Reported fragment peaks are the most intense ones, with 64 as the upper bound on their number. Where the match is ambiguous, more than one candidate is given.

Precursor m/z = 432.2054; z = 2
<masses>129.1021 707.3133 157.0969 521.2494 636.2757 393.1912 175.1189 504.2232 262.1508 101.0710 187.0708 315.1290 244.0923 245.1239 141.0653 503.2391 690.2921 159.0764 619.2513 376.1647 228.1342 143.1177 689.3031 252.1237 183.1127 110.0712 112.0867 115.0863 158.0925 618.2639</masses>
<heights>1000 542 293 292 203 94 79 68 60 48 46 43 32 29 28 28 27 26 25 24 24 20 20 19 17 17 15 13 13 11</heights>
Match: GVADQMSR [0.99]
Modified residues: none
Molecular formula: C33H58N12O13S
Cleavages seen: 6 of 7
Source protein: Extra-cytoplasmic Solute Receptor protein (bug, Q1LR19)
Taxon: Cupriavidus metallidurans
Neutral mass: 862.396 Da
Residues the ladder does not order: G1-V2
Marked peaks: 101.0710 -> imm Q, 112.0867 -> imm R-NH3, 129.1021 -> a2, 157.0969 -> b2, 158.0925 -> y1-NH3, 159.0764 -> AD-CO internal, 175.1189 -> y1, 187.0708 -> AD internal, 228.1342 -> b3, 244.0923 -> DQ internal, 245.1239 -> y2-NH3, 252.1237 -> y4-H2O 2+, 262.1508 -> y2, 315.1290 -> ADQ internal, 376.1647 -> y3-NH3, 393.1912 -> y3, 503.2391 -> y4-H2O, 504.2232 -> y4-NH3, 521.2494 -> y4, 618.2639 -> y5-H2O, 619.2513 -> y5-NH3, 636.2757 -> y5, 690.2921 -> y6-NH3, 707.3133 -> y6

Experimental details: The analysed material came from Cupriavidus metallidurans CH34. Experimental condition: medium: Tris-buffered mineral salt medium with sodium gluconate. The proteins were cleaved with trypsin. Instrument = Orbitrap Exploris 480; fragmentation = HCD.